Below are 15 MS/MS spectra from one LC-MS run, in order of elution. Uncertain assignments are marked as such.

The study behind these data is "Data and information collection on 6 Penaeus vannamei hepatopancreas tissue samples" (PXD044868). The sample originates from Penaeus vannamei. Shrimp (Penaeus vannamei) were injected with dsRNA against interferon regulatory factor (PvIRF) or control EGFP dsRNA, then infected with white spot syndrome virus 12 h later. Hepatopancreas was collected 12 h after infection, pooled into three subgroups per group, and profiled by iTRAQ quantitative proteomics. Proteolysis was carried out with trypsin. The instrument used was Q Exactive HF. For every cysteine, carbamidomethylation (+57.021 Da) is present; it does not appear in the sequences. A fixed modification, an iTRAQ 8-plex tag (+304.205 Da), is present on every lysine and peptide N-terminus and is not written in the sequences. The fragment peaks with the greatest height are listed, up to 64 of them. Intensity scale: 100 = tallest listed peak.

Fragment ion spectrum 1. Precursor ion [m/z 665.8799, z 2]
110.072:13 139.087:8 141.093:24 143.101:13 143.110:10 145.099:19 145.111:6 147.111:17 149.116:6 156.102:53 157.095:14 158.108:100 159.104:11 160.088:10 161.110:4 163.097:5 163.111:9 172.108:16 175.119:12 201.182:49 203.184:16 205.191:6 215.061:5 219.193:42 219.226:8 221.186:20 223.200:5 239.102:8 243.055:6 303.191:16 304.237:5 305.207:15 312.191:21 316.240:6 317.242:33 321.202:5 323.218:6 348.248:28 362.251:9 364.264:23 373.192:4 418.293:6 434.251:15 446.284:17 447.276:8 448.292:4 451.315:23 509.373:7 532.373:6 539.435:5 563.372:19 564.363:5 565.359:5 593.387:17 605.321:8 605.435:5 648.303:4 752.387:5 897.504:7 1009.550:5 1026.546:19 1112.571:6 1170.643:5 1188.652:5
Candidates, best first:
#1 EGNFGAK | toss-up, 45%
#2 another sequence or form | toss-up, 55%
Fragment annotation: y1+ at 451.315, y6+ at 897.504, b1+ at 434.251, b3+ at 605.321, b4+ at 752.387

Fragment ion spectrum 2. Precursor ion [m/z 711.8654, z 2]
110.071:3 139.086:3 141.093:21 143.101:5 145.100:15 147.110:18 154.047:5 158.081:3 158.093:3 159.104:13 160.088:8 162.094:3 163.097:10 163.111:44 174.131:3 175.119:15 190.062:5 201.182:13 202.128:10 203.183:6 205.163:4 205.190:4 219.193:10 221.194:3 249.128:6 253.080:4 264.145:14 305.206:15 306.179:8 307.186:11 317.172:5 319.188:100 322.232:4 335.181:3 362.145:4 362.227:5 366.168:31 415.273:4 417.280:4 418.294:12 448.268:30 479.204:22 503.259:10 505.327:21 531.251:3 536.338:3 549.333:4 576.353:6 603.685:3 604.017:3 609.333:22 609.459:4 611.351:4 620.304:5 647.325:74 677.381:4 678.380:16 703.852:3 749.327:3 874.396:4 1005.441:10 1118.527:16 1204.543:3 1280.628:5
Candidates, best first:
#1 LMQQDQAER | toss-up, 55%
#2 another sequence or form | toss-up, 45%
Fragment annotation: y1+ at 175.119, y4+ at 503.259, y7+ at 874.396, y8+ at 1005.441, b1+ at 418.294, b2+ at 549.333, y1-NH3+ at 158.093

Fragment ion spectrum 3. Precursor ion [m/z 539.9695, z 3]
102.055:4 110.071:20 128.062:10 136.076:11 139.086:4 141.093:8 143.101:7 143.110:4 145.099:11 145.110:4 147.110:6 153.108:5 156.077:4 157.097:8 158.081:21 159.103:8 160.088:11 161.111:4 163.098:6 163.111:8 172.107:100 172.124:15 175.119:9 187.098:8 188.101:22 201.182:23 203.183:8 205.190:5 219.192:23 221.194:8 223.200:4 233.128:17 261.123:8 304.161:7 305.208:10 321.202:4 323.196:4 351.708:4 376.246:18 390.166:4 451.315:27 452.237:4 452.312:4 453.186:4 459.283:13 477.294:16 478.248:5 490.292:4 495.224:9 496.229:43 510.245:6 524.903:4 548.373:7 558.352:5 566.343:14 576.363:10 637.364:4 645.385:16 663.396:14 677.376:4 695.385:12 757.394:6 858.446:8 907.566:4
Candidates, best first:
#1 ATVSPYEDK | near certain, 99%
Fragment annotation: y1+ at 451.315, y2+ at 566.343, y3+ at 695.385, y4+ at 858.446, y5++ at 478.248, b1+ at 376.246, b2+ at 477.294, b3+ at 576.363, b4+ at 663.396, y3-H2O+ at 677.376, b2-H2O+ at 459.283, b3-H2O+ at 558.352, b4-H2O+ at 645.385, a3+ at 548.373, int. PYE at 390.166, imm. E at 102.055, imm. Y at 136.076

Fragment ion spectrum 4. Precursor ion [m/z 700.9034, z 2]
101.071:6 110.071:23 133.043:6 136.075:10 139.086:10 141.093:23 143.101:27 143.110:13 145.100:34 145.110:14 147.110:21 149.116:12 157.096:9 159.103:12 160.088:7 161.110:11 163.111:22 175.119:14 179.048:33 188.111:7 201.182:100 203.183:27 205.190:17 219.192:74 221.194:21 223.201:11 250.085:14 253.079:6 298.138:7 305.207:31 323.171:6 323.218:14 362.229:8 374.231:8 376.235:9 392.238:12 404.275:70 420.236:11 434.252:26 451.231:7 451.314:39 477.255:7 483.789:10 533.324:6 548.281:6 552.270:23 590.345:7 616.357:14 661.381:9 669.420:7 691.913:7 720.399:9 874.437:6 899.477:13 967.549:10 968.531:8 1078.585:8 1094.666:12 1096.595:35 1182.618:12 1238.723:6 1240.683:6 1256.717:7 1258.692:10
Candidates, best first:
#1 EGGLGTMK | toss-up, 40%
#2 another sequence or form | toss-up, 60%
Fragment annotation: y1+ at 451.314, y7+ at 967.549, b1+ at 434.252, b4+ at 661.381, prec-H2O++ at 691.913

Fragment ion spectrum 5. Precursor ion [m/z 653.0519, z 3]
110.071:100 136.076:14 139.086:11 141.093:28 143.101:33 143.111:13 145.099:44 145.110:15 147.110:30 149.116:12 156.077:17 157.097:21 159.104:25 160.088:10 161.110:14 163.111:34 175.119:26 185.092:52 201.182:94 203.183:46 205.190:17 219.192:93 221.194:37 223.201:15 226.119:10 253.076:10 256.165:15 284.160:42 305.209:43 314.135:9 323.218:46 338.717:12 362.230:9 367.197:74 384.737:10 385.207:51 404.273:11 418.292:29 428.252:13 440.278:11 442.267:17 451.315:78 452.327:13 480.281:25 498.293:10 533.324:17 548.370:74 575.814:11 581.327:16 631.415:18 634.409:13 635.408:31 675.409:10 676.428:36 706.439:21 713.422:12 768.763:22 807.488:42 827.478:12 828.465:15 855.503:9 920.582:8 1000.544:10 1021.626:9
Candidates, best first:
#1 LVNHSPESLPQK | long shot, 30%
#2 another sequence or form | likely, 70%
Fragment annotation: y1+ at 451.315, y3+ at 676.428, y3++ at 338.717, b1+ at 418.292, b3+ at 631.415, b4++ at 384.737, b5+ at 855.503, b5++ at 428.252, b8-H2O++ at 575.814, imm. H at 110.071

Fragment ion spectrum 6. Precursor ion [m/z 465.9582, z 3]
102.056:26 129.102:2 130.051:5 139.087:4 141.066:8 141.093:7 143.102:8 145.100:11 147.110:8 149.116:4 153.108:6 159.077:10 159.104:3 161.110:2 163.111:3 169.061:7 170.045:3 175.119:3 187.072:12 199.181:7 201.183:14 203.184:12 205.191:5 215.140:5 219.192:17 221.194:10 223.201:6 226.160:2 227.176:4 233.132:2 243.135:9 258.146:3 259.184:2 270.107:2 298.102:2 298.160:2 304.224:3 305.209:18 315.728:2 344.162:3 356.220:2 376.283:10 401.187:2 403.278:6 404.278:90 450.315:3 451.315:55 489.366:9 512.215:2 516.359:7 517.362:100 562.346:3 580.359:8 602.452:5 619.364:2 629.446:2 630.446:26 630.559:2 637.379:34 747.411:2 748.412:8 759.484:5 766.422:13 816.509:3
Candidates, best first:
#1 VLLEGEK | very likely, 90%
Fragment annotation: y1+ at 451.315, y1++ at 226.160, y2+ at 580.359, y3+ at 637.379, y4+ at 766.422, b1+ at 404.278, b2+ at 517.362, b3+ at 630.446, b4+ at 759.484, b5+ at 816.509, y2-H2O+ at 562.346, y3-H2O+ at 619.364, y4-H2O+ at 748.412, a1+ at 376.283, a2+ at 489.366, a3+ at 602.452, int. EG-CO at 159.077, int. EG-H2O at 169.061, int. EG at 187.072, int. LL-CO at 199.181, int. LL at 227.176, int. LE at 243.135, imm. E at 102.056, whole tag at 305.209

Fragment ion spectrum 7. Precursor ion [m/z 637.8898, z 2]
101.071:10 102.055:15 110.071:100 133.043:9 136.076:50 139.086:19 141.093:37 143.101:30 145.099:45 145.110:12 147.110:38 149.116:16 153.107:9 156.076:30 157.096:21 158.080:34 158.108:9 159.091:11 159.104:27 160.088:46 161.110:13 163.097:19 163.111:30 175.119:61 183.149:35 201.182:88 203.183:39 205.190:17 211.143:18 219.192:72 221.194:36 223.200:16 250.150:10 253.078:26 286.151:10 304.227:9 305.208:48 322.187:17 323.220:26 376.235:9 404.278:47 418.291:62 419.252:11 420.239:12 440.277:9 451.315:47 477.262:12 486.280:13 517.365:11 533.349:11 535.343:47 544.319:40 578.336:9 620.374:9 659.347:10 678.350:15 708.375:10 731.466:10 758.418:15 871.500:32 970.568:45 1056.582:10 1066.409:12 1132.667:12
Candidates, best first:
#1 VLVDQLQR | likely, 75%
#2 another sequence or form | long shot, 25%
Fragment annotation: y1+ at 175.119, y4+ at 544.319, y5+ at 659.347, y6+ at 758.418, y7+ at 871.500, b1+ at 404.278, b2+ at 517.365, b4+ at 731.466, y2-NH3+ at 286.151, imm. Q at 101.071

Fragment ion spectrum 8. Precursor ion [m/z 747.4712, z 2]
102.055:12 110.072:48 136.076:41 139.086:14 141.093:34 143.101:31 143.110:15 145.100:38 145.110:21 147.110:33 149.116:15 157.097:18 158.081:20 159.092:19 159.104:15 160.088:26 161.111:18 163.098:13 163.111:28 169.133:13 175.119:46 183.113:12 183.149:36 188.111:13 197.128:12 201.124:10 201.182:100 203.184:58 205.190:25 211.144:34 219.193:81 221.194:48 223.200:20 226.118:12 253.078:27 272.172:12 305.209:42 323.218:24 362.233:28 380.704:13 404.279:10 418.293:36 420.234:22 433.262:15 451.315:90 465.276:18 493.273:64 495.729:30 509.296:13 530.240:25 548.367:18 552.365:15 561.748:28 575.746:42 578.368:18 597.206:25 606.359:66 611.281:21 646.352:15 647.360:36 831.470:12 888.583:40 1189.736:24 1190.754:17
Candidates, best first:
#1 GMIPQLVK | toss-up, 55%
#2 another sequence or form | toss-up, 45%
Fragment annotation: y1+ at 451.315, y5+ at 888.583, b1+ at 362.233, b2+ at 493.273, b3+ at 606.359, b5+ at 831.470, a2+ at 465.276, a3+ at 578.368

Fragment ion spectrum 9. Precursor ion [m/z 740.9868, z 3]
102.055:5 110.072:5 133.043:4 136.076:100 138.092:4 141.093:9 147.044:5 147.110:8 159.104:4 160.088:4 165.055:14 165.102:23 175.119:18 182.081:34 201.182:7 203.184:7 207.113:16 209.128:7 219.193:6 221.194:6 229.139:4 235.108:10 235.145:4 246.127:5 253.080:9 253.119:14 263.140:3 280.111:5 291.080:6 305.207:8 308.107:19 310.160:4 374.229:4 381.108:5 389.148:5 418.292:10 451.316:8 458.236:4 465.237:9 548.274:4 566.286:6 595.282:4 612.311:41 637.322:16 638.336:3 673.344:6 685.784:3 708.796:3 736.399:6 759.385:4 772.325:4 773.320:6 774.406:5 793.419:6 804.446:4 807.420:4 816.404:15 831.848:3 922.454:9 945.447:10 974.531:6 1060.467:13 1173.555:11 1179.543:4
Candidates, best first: no confident match

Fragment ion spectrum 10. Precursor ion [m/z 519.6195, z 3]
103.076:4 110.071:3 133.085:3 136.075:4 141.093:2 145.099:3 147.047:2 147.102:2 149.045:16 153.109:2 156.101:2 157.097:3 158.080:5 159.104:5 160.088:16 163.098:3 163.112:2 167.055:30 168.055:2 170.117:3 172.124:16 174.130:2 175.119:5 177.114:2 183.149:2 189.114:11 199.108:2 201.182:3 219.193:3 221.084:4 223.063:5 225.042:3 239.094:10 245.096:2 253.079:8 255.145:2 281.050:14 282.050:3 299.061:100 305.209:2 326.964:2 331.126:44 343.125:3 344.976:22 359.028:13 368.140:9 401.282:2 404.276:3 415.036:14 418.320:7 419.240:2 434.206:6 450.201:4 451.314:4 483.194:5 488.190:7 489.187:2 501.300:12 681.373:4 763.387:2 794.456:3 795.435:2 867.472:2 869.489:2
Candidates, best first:
#1 VDPM[+15.9949]IYVFPR | toss-up, 60%
#2 another sequence or form | toss-up, 40%
Fragment annotation: y1+ at 175.119, y3+ at 419.240, y5+ at 681.373, y6+ at 794.456, b1+ at 404.276, y2-NH3+ at 255.145, b2-H2O+ at 501.300, imm. Y at 136.075

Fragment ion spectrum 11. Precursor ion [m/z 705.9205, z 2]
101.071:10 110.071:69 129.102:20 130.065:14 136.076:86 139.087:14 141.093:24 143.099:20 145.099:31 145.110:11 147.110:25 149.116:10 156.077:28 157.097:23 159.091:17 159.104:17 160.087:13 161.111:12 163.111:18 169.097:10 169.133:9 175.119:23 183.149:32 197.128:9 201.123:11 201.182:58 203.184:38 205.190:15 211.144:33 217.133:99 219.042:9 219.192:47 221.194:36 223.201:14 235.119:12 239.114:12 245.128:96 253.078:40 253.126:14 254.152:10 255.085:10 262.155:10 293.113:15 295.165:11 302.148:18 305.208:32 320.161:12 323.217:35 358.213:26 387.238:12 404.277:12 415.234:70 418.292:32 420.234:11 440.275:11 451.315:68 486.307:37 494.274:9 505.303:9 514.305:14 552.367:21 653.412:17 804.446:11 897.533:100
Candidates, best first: unknown

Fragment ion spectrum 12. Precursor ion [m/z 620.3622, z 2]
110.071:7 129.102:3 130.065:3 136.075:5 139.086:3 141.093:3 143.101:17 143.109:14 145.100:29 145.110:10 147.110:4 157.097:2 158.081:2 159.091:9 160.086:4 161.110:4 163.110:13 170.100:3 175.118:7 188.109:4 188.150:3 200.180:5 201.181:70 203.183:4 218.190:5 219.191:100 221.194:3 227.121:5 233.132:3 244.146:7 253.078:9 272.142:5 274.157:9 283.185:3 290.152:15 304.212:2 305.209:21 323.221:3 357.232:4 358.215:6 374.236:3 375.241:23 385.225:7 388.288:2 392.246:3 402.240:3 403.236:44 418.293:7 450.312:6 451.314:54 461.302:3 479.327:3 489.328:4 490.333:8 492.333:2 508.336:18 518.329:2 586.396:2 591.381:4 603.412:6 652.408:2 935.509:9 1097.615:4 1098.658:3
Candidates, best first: unidentified

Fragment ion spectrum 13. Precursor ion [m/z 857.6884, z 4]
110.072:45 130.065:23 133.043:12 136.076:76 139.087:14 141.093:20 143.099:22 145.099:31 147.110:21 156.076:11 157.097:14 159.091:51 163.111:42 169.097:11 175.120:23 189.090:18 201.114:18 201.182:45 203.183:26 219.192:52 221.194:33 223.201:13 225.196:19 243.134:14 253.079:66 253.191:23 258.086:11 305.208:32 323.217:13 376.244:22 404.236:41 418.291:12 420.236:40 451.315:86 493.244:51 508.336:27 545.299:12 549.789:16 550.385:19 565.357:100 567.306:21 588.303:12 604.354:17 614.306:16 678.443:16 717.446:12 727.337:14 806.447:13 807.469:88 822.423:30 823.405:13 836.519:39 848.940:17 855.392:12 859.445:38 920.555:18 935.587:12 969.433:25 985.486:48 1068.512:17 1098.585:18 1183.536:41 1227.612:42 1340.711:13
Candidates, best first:
#1 DFCQNVDPSVQENVIMNNVLPCVK | very likely, 90%
Fragment annotation: y1+ at 451.315, y2+ at 550.385, y4+ at 807.469, y4++ at 404.236, y5+ at 920.555, b1+ at 420.236, b2+ at 567.306, b3+ at 727.337, b4+ at 855.392, b5+ at 969.433, b6+ at 1068.512, b7+ at 1183.536, imm. C(cam) at 133.043

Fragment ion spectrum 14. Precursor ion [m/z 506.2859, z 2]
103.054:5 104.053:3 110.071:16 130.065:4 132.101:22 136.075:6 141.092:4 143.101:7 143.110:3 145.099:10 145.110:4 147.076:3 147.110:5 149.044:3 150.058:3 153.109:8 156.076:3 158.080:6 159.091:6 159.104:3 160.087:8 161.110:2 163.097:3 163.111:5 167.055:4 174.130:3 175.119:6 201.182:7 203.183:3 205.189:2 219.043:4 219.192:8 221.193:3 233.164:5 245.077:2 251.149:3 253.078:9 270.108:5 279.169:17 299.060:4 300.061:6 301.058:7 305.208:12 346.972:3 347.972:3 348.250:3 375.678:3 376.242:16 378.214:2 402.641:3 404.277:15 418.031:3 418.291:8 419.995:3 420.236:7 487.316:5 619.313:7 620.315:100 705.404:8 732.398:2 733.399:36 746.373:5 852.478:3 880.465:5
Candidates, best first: unidentified

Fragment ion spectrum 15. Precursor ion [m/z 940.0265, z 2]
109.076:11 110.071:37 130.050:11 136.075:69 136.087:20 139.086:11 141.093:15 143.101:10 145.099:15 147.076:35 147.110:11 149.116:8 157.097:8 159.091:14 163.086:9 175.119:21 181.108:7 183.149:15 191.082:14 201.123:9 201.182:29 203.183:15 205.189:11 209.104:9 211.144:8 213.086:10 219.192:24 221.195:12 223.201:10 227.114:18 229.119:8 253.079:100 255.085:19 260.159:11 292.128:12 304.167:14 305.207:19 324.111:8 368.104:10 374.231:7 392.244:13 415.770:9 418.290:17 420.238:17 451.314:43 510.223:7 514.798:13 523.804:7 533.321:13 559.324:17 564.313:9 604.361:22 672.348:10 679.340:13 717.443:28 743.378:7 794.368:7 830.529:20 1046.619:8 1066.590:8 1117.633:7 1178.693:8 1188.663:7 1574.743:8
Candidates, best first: unassigned